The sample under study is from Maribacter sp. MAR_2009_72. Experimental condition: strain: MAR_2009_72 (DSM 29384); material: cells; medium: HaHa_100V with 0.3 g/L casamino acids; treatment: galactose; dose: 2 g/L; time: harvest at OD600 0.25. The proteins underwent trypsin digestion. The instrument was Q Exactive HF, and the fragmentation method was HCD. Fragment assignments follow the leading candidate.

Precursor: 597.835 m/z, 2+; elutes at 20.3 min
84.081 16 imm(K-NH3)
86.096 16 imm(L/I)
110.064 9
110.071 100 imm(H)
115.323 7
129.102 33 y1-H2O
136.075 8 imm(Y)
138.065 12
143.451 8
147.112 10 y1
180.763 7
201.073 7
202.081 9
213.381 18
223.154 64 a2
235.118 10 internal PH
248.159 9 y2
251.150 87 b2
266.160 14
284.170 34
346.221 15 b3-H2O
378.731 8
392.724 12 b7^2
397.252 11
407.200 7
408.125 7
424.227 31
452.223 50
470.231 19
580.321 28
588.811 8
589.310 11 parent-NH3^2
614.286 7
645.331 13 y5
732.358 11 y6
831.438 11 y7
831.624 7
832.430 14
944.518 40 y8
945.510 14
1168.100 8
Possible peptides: {"HLIVSPHYTK": "confident, 99%"}
Modified residues: none
Cleavages seen: 7 of 9
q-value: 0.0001